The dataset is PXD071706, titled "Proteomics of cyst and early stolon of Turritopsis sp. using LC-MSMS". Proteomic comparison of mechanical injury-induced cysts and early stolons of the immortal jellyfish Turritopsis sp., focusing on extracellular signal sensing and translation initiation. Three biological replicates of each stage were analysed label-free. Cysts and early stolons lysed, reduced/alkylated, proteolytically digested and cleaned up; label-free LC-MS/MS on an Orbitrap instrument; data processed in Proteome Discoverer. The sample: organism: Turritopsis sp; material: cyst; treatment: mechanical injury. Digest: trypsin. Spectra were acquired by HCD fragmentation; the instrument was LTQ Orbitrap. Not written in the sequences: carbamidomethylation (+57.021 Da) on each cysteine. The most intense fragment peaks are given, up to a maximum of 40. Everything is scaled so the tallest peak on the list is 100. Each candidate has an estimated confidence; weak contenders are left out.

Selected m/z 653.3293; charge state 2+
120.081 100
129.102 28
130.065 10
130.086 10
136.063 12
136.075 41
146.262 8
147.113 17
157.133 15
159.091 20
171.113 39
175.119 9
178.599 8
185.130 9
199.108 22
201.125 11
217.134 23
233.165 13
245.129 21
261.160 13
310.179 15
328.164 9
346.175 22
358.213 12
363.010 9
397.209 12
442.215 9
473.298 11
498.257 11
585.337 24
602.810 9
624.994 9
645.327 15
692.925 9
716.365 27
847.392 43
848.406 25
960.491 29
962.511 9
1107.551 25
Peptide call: TPFLMAFTSYK - 0.99
PTMs: none
Chemical formula: C63H92N12O16S
Calculated mass: 1304.6475 Da
Order not fixed by the main ion series: L4-M5
Labelled peaks: {"y1 +K": 147.113, "y2 +Y": 310.179, "y3 +S": 397.209, "y4 +T": 498.257, "y5 +F": 645.327, "y6 +A": 716.365, "y8 +LM": 960.491, "y9 +F": 1107.551, "y10²⁺ +P": 602.810, "b2 +TP": 199.108, "b3 +F": 346.175, "y1-H2O": 129.102, "y1-NH3": 130.086, "b3-H2O": 328.164, "a2": 171.113, "int PF-CO": 217.134, "int FL-CO": 233.165, "int PF": 245.129, "int FL": 261.160, "int PFL": 358.213, "imm F": 120.081, "imm Y": 136.075}